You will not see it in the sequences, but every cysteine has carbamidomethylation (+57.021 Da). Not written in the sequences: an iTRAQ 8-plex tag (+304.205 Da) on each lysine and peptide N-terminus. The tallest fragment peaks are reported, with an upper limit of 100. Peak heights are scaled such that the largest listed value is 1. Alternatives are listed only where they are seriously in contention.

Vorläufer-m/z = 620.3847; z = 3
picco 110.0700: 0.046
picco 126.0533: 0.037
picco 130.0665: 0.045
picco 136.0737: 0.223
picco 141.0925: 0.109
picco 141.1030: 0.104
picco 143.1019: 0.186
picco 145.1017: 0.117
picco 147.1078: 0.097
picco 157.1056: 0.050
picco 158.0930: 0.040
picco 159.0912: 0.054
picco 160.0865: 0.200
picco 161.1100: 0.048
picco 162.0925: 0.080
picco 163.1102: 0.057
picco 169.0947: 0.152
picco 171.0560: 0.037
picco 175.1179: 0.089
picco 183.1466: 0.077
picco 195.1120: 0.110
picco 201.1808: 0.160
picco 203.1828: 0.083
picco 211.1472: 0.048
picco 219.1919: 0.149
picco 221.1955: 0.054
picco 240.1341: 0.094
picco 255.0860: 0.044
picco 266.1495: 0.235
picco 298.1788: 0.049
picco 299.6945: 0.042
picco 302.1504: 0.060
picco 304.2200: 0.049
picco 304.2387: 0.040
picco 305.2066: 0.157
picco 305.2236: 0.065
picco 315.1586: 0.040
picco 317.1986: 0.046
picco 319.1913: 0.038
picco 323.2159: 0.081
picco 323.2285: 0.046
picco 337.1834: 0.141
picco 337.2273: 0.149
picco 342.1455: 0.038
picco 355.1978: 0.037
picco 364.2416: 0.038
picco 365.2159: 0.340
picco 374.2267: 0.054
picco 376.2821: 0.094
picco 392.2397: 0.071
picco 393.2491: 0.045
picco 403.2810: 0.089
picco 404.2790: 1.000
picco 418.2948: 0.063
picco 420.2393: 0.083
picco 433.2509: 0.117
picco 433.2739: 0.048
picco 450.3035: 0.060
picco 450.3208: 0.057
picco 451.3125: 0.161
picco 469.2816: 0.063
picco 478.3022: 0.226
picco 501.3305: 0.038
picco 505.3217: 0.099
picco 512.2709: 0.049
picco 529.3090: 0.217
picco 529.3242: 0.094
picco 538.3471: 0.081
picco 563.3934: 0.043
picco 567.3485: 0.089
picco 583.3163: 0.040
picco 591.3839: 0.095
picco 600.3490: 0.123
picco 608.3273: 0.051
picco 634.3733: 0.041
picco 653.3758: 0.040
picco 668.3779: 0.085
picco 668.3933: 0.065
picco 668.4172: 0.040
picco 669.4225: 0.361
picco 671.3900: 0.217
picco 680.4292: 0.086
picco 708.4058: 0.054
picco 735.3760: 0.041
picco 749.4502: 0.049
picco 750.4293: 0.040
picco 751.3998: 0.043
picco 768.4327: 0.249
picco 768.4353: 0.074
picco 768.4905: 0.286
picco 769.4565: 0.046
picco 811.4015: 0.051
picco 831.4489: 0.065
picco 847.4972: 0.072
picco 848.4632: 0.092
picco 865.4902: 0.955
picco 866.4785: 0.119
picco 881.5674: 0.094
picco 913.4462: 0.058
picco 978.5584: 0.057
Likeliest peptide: VPPAVIIPPAAPLSGR
Assignment confidence: 99%
Mods: only the fixed ones; Error: -1.3 ppm; Matched intensity: 48%; Bonds covered: 11 of 15; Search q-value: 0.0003; Precursor neutral mass: 1858.132 Da; Order not fixed by the main ion series: P3-A4, P12-G15
Explained peaks:
404.2790 b1
865.4902 y9
669.4225 b4
365.2159 internal PPAV
768.4905 b5
266.1495 internal PPA
478.3022 internal PPAVI
529.3090 y5
671.3900 y7
337.1834 internal PPAA
600.3490 y6
433.2509 y9^2
591.3839 internal PPAVII
240.1341 internal PAA
376.2821 a1
881.5674 b6
848.4632 y9-NH3
175.1179 y1
768.4353 y8
302.1504 y3-NH3
978.5584 y10
751.3998 y8-NH3
158.0930 y1-NH3
583.3163 y6-NH3
653.3758 y7-H2O
750.4293 y8-H2O
501.3305 b2
355.1978 internal PLSG

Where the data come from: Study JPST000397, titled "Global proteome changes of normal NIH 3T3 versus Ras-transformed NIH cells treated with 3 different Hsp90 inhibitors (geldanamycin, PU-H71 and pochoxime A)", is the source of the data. The sample comes from Mus musculus. The sample: material: cultured fibroblast cells; time: 24 h treatment; medium: DMEM with 10% fetal bovine serum; mixed in run: normal NIH-3T3 and Ras-transformed NIH-3T3 cells treated with vehicle (DMSO), geldanamycin, PU-H71 or pochoxime A. The digest was prepared with trypsin. The instrument was TripleTOF 5600.